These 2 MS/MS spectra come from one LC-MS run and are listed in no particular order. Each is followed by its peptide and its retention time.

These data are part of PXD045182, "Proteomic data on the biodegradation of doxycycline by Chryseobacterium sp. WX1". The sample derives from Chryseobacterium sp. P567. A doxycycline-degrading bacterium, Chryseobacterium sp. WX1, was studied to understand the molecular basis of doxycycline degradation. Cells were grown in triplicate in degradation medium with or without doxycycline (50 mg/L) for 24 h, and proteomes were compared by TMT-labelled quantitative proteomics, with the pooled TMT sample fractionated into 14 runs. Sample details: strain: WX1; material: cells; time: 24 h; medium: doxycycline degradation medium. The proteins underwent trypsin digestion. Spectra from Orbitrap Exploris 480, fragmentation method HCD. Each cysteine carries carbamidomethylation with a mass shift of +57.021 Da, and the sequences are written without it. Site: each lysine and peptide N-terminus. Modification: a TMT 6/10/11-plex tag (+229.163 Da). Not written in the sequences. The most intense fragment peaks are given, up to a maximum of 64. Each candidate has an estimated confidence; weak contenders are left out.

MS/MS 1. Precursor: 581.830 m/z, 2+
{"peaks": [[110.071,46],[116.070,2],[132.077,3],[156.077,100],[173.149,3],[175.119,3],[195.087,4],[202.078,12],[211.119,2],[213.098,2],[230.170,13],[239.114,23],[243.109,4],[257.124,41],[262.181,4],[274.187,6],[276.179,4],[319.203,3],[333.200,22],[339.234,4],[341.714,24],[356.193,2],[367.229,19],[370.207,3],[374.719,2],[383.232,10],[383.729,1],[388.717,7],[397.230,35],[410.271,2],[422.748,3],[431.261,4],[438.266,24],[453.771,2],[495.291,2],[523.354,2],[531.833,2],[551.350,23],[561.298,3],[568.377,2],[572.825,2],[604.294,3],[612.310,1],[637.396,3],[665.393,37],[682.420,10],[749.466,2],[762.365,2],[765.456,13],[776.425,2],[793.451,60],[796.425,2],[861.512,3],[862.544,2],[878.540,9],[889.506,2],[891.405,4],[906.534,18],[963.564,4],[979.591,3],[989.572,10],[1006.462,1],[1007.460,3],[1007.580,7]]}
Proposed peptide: HALNQITH
Match probability: 99%
Peak annotations: 156.08 y1; 793.45 b5; 110.07 imm. H; 257.12 y2; 665.39 b4; 397.23 b5++; 438.27 b2; 239.11 y2-H2O; 551.35 b3; 333.20 b4++; 367.23 b1; 906.53 b6; 765.46 a5; 230.17 intact tag; 989.57 b7-H2O; 878.54 a6; 1007.58 b7; 388.72 b5-NH3++; 243.11 internal-NQ; 339.23 a1; 370.21 y3; 979.59 a7; 637.40 a4; 572.83 parent-H2O++; 523.35 a3; 410.27 a2; 796.43 y7; 776.43 b5-NH3; 356.19 internal-LNQ; 889.51 b6-NH3; 495.29 b7-H2O++; 453.77 b6++; 612.31 y5
RT (min): 13.8

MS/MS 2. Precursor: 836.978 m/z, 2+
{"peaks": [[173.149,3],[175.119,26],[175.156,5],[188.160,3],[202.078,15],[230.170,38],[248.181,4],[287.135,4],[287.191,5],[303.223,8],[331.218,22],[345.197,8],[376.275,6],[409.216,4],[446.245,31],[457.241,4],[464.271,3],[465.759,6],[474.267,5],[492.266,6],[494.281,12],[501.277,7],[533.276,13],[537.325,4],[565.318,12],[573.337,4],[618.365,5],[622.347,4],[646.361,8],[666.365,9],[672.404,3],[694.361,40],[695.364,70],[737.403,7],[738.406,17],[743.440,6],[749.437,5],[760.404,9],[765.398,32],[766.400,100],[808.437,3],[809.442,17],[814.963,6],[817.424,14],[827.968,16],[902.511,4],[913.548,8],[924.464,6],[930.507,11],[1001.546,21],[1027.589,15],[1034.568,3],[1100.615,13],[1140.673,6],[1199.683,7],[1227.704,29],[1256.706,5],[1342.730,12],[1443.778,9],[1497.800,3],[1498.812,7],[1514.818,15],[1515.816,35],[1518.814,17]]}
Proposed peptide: TN(+0.98)SINGLAVVGLER
Match probability: 99%
Peak annotations: 230.17 intact tag; 446.25 b2; 1227.70 y12; 175.12 y1; 331.22 b1; 1001.55 b8; 827.97 parent-H2O++; 1027.59 y10; 817.42 b6; 1100.62 b9; 533.28 b3; 1342.73 y13; 930.51 b7; 760.40 b5; 646.36 b4; 913.55 y9; 303.22 a1; 1199.68 b10; 1140.67 y11; 743.44 y7; 474.27 y4; 618.37 a4; 1256.71 b11; 287.14 y2-NH3; 573.34 y5; 457.24 y4-NH3; 902.51 a7; 672.40 y6
RT (min): 35.9